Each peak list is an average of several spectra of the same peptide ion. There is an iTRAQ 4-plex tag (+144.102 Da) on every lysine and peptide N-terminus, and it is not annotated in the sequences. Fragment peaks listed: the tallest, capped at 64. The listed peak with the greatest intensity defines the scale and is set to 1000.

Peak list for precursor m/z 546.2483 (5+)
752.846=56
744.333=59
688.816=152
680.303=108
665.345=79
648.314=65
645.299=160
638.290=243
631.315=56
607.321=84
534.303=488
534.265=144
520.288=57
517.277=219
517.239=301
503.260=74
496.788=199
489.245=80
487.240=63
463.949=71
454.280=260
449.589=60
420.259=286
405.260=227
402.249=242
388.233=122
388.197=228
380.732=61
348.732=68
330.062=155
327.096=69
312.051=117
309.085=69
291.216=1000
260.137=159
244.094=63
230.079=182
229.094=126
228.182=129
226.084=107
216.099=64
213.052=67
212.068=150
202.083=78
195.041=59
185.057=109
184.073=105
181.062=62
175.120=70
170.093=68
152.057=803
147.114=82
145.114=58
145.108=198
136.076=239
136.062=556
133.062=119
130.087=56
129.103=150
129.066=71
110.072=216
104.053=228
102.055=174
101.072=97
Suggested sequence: DQEQNDDKDQTNDNNMNEK
Confidence in the match: 0.99
Lower-ranked matches: n/a
PTMs: only the fixed ones
Calculated mass: 2726.2051 Da
Matched intensity: 44%
Backbone bonds with an ion: 10 of 18
Marked peaks:
752.846=56 = b10²⁺
744.333=59 = b10-NH3²⁺
688.816=152 = b9²⁺
680.303=108 = b9-NH3²⁺
665.345=79 = y4
648.314=65 = y4-NH3
645.299=160 = b4
638.290=243 = ?
631.315=56 = int. DKDQ
607.321=84 = ?
534.303=488 = y3
534.265=144 = ?
520.288=57 = ?
517.277=219 = y3-NH3
517.239=301 = b3
503.260=74 = int. DDK
496.788=199 = ?
489.245=80 = a3
487.240=63 = ?
463.949=71 = ?
454.280=260 = ?
449.589=60 = ?
420.259=286 = y2
405.260=227 = ?
402.249=242 = y2-H2O
388.233=122 = ?
388.197=228 = b2
380.732=61 = ?
348.732=68 = ?
330.062=155 = ?
327.096=69 = ?
312.051=117 = ?
309.085=69 = ?
291.216=1000 = y1
260.137=159 = b1
244.094=63 = ?
230.079=182 = ?
229.094=126 = ?
228.182=129 = ?
226.084=107 = ?
216.099=64 = ?
213.052=67 = ?
212.068=150 = ?
202.083=78 = ?
195.041=59 = ?
185.057=109 = ?
184.073=105 = ?
181.062=62 = ?
175.120=70 = ?
170.093=68 = ?
152.057=803 = ?
147.114=82 = ?
145.114=58 = ?
145.108=198 = whole tag
136.076=239 = ?
136.062=556 = ?
133.062=119 = ?
130.087=56 = ?
129.103=150 = ?
129.066=71 = ?
110.072=216 = ?
104.053=228 = imm. M
102.055=174 = imm. E
101.072=97 = imm. Q

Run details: The specimen is from Plasmodium falciparum. Dissociation method: HCD.